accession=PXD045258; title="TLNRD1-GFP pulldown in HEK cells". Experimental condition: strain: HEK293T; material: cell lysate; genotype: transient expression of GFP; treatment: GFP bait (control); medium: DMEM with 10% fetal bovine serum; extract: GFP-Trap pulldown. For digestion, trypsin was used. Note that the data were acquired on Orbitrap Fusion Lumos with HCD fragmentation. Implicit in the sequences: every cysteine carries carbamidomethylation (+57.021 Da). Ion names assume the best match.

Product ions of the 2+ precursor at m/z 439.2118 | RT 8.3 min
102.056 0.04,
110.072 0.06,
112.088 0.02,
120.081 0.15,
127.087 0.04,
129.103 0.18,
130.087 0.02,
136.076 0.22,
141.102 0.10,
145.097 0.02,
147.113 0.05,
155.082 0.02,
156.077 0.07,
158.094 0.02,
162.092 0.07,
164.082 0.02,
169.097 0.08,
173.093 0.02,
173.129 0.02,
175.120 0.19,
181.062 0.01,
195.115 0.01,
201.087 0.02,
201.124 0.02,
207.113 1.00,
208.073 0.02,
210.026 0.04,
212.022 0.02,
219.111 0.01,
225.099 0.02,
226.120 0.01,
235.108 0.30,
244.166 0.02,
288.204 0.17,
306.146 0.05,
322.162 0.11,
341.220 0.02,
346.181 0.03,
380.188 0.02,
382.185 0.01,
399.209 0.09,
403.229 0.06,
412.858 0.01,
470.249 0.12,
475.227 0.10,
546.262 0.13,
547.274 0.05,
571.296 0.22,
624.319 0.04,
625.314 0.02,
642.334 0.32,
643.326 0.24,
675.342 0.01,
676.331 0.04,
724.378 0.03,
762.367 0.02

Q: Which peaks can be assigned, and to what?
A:
175.120	y1 +R
346.181	y3 +GN
475.227	y4 +E
546.262	y5 +A
322.162	y6 2+ +P
235.108	b2 +YA
158.094	y1-NH3
207.113	a2
141.102	internal-AP-CO
169.097	internal-AP
173.093	internal-AE-CO
201.087	internal-AE
102.056	imm E
112.088	imm R-NH3
136.076	imm Y

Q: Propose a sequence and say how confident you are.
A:
1) YAPAEGNR - 0.99

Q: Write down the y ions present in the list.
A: y1, y3, y4, y5 and y6.